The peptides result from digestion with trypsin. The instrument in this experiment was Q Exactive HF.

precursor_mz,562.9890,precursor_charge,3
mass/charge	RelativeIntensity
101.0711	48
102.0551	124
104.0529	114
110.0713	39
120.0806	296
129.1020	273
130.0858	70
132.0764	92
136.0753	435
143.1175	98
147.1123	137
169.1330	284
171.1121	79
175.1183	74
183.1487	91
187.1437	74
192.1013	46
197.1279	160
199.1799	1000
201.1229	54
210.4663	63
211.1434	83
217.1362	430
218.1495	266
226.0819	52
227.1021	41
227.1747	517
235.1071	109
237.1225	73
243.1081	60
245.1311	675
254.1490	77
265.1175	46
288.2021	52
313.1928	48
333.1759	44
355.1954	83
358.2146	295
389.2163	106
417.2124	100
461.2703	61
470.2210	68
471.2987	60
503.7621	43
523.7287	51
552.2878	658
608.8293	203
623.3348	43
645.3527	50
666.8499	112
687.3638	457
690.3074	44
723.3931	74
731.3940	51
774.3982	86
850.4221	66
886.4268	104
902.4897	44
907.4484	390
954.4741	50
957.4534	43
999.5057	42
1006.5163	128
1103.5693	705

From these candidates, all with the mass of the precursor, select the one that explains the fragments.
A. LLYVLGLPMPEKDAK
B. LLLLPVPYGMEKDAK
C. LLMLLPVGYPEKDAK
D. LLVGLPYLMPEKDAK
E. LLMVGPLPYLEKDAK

C, sequence LLMLLPVGYPEKDAK. Matches (b and y ions) = 6 for A, 5 for B, 15 for C, 6 for D and 6 for E.

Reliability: 0.99
Fragment ions:
147.1123	y1+ +K
218.1495	y2+ +A
333.1759	y3+ +D
461.2703	y4+ +K
687.3638	y6+ +PE
850.4221	y7+ +Y
907.4484	y8+ +G
1006.5163	y9+ +V
503.7621	y9++
1103.5693	y10+ +P
552.2878	y10++
608.8293	y11++ +L
227.1747	b2+ +LL
358.2146	b3+ +M
471.2987	b4+ +L
129.1020	y1-H2O+
130.0858	y1-NH3+
201.1229	y2-NH3+
199.1799	a2+
169.1330	internal PV-CO
183.1487	internal LP-CO
197.1279	internal PV
211.1434	internal LP
217.1362	internal LM-CO
227.1021	internal PE
245.1311	internal LM
254.1490	internal PVG
355.1954	internal PEK
417.2124	internal PVGY
470.2210	internal PEKD
102.0551	imm(E)
104.0529	imm(M)
136.0753	imm(Y)